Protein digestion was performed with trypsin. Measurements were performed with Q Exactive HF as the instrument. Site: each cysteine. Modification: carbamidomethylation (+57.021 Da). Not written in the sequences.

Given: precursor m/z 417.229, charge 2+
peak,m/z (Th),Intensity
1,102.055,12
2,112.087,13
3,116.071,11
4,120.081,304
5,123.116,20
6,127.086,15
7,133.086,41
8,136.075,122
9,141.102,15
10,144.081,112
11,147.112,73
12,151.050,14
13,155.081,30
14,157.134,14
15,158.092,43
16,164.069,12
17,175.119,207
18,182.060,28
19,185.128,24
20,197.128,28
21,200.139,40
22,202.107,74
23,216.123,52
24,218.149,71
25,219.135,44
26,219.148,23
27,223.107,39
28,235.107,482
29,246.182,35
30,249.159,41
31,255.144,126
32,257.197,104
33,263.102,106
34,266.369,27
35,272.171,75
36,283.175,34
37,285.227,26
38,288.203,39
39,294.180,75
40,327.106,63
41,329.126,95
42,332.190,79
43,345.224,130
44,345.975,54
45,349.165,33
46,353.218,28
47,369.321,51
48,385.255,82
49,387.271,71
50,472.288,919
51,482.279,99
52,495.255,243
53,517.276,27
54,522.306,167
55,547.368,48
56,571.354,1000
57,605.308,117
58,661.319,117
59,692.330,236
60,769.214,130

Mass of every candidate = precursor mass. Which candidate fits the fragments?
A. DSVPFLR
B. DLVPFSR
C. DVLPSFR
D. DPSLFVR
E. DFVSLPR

E fits best. Ion types: b and y; matched: 2 for A, 1 for B, 1 for C, 1 for D and 6 for E.

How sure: very strong
Annotated peaks:
- 112.087: Imm-R-NH3
- 120.081: Imm-F
- 158.092: y1-NH3
- 175.119: y1
- 235.107: a2
- 255.144: y2-NH3
- 263.102: b2
- 272.171: y2
- 385.255: y3
- 472.288: y4
- 571.354: y5